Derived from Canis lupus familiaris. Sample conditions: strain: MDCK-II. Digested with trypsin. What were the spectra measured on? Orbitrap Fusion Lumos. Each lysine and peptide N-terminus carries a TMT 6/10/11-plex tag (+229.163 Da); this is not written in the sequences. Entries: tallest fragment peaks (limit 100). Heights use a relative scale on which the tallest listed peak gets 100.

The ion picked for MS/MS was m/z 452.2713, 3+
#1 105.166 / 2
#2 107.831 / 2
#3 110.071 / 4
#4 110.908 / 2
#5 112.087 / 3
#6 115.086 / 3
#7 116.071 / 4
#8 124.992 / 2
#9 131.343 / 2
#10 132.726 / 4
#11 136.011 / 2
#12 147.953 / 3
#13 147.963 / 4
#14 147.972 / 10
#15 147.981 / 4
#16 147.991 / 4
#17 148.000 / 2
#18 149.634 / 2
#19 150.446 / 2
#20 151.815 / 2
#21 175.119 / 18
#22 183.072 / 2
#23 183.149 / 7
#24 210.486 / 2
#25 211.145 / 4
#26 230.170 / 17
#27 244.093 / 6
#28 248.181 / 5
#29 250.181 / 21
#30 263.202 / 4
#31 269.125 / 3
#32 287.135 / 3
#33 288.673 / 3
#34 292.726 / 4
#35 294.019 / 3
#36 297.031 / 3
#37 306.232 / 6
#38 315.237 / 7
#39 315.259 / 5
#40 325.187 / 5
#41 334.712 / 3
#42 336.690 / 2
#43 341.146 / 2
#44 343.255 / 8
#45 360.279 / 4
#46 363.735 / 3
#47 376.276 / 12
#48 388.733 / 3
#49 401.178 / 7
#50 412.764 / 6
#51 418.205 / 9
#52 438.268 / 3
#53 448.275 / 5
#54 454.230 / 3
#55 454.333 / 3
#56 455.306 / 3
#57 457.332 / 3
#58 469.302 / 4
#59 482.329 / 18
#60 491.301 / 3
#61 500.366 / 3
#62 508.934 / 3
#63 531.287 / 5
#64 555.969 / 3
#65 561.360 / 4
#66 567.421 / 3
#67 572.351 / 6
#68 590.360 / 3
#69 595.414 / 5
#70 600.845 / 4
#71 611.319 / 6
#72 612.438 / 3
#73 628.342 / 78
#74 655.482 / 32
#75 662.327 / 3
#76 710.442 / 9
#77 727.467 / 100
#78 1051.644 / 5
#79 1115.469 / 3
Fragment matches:
y1 +R: 175.119
y3 +NE: 418.205
y4 +I: 531.287
y5 +P: 628.342
b1 +L: 343.255
b2++ +R: 250.181
b3 +I: 612.438
b4 +D: 727.467
b5++ +P: 412.764
b6++ +I: 469.302
b7 +N: 1051.644
y2-NH3: 287.135
y3-NH3: 401.178
y5-NH3: 611.319
b2-NH3: 482.329
b3-NH3: 595.414
b4-NH3: 710.442
a1: 315.259
internal PI-CO: 183.149
internal PI: 211.145
internal NE: 244.093
internal PIN: 325.187
internal PINE: 454.230
Imm-R-NH3: 112.087
whole tag: 230.170
Candidate peptides:
#1 LRIDPINER	confident, 99%
Mods: only the fixed ones | Chemical formula: C56[13C]4H104N17[15N]O17 | Theoretical neutral mass: 1353.7931 Da | Error: -0.8 ppm | Intensity explained: 62% | Bond coverage: 8 of 8 | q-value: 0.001 | Precursor neutral mass: 1353.792 Da